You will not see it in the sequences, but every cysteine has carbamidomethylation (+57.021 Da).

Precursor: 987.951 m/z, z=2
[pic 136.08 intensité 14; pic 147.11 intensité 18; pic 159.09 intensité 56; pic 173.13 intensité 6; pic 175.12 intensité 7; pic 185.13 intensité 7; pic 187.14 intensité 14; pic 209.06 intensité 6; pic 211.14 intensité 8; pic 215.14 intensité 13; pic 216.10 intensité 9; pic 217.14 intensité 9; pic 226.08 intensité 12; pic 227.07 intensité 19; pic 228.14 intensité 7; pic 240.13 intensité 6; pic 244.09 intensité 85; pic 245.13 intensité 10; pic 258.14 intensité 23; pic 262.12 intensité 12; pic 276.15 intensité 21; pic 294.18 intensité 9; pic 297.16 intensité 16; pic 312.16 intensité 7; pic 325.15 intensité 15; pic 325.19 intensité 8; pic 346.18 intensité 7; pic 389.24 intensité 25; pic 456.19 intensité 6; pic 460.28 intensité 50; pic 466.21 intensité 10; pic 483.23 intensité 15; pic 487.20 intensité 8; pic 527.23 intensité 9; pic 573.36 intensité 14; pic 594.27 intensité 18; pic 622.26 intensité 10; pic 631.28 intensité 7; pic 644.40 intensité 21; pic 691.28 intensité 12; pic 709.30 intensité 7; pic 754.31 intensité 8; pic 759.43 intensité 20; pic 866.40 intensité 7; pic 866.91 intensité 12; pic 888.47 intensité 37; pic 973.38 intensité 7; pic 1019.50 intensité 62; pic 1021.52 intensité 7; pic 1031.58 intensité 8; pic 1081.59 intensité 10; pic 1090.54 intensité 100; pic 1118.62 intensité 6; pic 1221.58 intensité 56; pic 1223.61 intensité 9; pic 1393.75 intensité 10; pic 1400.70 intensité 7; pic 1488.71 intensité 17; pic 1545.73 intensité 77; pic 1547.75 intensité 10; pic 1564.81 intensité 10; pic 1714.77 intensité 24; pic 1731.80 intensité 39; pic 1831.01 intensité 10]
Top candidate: DQWGN(-17.03)GLMAMEDALALEK (confidence 70%)
Measured neutral mass: 1973.887 Da
Assignments: 147.11 -> y1 | 276.15 -> y2 | 389.24 -> y3 | 460.28 -> y4 | 573.36 -> y5 | 644.40 -> y6 | 759.43 -> y7 | 888.47 -> y8 | 1019.50 -> y9 | 1090.54 -> y10 | 1221.58 -> y11 | 1488.71 -> y14 | 1545.73 -> y15 | 1731.80 -> y16 | 866.40 -> y16^2+ | 244.09 -> b2 | 487.20 -> b4 | 754.31 -> b7 | 258.14 -> y2-H2O | 1714.77 -> y16-NH3 | 226.08 -> b2-H2O | 227.07 -> b2-NH3 | 216.10 -> a2 | 185.13 -> int(AL) | 217.14 -> int(LM-CO) | 245.13 -> int(LM) | 325.15 -> int(GN(-17.03)GL) | 159.09 -> imm W

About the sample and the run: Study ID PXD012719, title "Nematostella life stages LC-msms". Species sampled: Nematostella vectensis. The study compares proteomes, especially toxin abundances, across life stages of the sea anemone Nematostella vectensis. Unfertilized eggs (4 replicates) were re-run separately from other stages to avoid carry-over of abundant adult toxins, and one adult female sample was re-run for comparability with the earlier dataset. Enzymatic digestion was performed using trypsin. Instrument used: Q Exactive. Fragment m/z values are singly charged equivalents where a charge could be assigned, and as recorded otherwise.